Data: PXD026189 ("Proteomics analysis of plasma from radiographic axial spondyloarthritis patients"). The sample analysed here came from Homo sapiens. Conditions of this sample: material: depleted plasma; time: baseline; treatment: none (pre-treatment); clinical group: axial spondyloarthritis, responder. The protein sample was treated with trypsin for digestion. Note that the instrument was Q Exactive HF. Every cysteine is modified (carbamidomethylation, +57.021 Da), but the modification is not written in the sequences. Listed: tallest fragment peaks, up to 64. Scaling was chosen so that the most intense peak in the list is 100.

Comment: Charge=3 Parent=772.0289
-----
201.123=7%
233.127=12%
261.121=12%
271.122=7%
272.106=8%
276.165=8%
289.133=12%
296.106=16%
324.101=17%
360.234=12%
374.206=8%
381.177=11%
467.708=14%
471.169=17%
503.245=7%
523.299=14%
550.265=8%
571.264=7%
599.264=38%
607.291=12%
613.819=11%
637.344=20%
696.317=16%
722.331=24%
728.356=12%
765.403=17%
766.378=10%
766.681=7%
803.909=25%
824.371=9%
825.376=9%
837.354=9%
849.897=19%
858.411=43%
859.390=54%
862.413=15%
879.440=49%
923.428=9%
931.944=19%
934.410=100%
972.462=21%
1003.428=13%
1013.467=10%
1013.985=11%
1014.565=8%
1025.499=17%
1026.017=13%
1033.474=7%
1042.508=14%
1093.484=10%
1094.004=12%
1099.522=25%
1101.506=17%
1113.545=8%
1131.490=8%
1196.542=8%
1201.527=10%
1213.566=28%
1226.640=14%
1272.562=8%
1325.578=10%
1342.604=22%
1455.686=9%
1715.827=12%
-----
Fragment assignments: int. PY-CO (233.127) | int. PY (261.121) | b2-H2O (271.122) | b2-NH3 (272.106) | b2 (289.133) | int. CY-CO (296.106) | int. CY (324.101) | y3 (360.234) | int. PYL (374.206) | int. CYF (471.169) | y4 (523.299) | y9++ (550.265) | b4 (599.264) | y10++ (607.291) | y5 (637.344) | b5 (696.317) | y12++ (728.356) | y6 (765.403) | y14-NH3++ (849.897) | y14++ (858.411) | b6 (859.390) | y7-NH3 (862.413) | y7 (879.440) | y15-NH3++ (923.428) | y15++ (931.944) | b7 (972.462) | y16++ (1013.467) | y8-NH3 (1025.499) | y8 (1042.508) | y17++ (1093.484) | y9 (1099.522) | b8 (1101.506) | y10-NH3 (1196.542) | y10 (1213.566) | b10 (1272.562) | y11-NH3 (1325.578) | y11 (1342.604) | y12 (1455.686) | y14 (1715.827)
Matches: {"KCYFPYLENGYNQNYGRK": "confident, 99%"}
Mods: only the fixed ones
Molecular formula: C105H148N28O30S
Bond coverage: 15 of 17
Precursor neutral mass: 2313.065 Da